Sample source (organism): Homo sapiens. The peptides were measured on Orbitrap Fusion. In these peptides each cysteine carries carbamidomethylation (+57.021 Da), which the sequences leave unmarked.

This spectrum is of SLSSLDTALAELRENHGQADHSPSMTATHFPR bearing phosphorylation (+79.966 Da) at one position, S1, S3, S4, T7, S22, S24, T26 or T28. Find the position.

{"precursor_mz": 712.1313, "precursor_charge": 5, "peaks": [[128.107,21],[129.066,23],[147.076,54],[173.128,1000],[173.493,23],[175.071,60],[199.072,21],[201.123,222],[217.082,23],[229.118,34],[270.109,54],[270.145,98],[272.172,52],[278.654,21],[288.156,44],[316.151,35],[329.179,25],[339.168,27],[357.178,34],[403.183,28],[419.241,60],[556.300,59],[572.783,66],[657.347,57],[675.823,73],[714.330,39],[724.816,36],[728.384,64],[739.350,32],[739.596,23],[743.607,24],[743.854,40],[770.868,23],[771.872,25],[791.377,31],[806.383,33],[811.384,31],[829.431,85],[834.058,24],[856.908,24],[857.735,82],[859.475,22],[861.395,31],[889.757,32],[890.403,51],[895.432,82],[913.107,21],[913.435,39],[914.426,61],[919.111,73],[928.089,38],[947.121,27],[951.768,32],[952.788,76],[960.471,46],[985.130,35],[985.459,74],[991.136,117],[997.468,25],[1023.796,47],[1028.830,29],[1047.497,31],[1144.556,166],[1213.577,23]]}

S22 bears the modification, and the peptide is SLSSLDTALAELRENHGQADHS[+79.9663]PSMTATHFPR. S22, not S24, is consistent with y10²⁺ at 572.783, y9 at 1047.497 and y10 at 1144.556. Compatible with y10²⁺ at 572.783, y7 at 829.431 and y10 at 1144.556: S22. Not compatible: T26. The signal assigned to y10²⁺ at 572.783, y7 at 829.431 and y10 at 1144.556 is compatible with S22 and not with T28.

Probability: 99%
Interpreted peaks:
- a2, 173.128
- b2, 201.123
- y10, 1144.556
- b3-H2O, 270.145
- y7, 829.431
- y26³⁺, 985.459
- y12-H3PO4²⁺, 675.823
- y10²⁺, 572.783
- y6, 728.384
- y3, 419.241
- internal SS, 175.071
- y4, 556.300
- y5, 657.347
- internal SS-CO, 147.076
- y2, 272.172
- y23³⁺, 890.403
- y27³⁺, 1023.796
- y8, 960.471
- b3, 288.156
- y24³⁺, 928.089
- y12²⁺, 724.816
- internal SLD, 316.151
- b4-H2O, 357.178
- internal LD, 229.118
- y25³⁺, 951.768
- y9, 1047.497
- y16-H3PO4²⁺, 861.395
- internal SSLD, 403.183
- y5²⁺, 329.179
- internal DT, 217.082
- y11-H3PO4, 1213.577
- internal DT-H2O, 199.072
- y4²⁺, 278.654